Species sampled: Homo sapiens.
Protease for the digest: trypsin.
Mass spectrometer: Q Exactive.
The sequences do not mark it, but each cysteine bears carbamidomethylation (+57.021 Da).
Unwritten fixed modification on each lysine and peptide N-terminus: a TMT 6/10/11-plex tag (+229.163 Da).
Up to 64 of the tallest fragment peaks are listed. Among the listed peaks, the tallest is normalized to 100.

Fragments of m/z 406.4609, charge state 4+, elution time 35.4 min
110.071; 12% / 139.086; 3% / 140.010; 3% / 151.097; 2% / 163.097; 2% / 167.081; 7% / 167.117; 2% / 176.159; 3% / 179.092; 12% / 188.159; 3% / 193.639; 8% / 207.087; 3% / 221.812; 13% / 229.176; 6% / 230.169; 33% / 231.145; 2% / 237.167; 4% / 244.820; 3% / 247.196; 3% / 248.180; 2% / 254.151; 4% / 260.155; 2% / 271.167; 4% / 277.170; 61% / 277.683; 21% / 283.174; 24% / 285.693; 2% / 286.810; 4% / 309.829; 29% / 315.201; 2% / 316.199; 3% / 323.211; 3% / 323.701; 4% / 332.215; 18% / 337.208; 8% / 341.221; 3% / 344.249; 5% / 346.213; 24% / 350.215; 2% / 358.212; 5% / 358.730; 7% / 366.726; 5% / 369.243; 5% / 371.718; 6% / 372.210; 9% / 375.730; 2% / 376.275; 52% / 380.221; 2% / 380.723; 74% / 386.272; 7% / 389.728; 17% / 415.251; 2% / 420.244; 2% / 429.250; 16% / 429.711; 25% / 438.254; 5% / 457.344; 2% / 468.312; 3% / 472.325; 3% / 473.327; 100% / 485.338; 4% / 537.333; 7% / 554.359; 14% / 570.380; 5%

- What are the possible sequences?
    RVS(ph)HS(ph)PPPK [99%]

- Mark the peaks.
  Imm-H 110.071
b1^2+ 193.639
whole tag 230.169
y2^2+ 237.167
b3-H3PO4^2+ 277.683
y3^2+ 285.693
b4-H3PO4^2+ 346.213
y1 376.275
b1 386.272
b5-H3PO4^2+ 429.711
a2 457.344
b2-NH3 468.312
y2 473.327
b2 485.338
b3-H3PO4 554.359
y3 570.380

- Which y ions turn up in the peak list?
  y1, y2 and y3.

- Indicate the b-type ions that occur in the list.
  b1 and b2.

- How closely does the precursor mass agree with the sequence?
  Against the calculated m/z of 406.4610, the error is -0.2 ppm.